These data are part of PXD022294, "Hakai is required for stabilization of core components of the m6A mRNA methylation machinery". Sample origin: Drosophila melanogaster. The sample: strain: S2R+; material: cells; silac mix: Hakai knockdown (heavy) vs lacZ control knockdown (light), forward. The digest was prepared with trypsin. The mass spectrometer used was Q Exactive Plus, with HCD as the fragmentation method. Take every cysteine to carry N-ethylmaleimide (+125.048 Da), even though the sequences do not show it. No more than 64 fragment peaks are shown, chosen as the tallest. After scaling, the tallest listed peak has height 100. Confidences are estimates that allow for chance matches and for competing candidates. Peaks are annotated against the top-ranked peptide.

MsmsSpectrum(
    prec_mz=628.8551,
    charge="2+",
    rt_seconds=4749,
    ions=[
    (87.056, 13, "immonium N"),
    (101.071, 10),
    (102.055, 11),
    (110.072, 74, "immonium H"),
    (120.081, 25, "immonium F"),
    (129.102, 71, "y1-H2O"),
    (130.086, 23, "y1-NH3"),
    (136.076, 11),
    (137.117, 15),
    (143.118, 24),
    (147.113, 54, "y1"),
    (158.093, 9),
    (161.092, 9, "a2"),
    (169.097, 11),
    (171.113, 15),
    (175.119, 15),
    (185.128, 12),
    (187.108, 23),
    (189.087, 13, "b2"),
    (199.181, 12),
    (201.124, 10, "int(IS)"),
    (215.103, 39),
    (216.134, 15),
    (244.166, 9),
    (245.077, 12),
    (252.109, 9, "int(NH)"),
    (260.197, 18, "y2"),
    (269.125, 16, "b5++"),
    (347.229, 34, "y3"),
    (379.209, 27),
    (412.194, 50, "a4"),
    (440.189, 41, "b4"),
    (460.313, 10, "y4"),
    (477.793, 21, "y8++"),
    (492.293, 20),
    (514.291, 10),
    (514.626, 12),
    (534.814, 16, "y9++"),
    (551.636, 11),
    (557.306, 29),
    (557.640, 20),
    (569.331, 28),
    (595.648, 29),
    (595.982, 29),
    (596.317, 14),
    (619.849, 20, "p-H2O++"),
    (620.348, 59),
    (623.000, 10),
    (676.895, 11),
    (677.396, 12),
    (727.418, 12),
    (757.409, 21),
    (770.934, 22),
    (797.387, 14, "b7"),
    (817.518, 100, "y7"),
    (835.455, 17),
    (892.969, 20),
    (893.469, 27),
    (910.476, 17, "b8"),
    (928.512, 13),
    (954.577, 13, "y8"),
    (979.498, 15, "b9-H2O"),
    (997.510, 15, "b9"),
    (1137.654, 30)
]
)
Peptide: STNHPFLISLK (high, 99%)
Mods: none
Precursor error: +2.5 ppm
Share of listed intensity explained: 49%
Cleavages seen: 8 of 10
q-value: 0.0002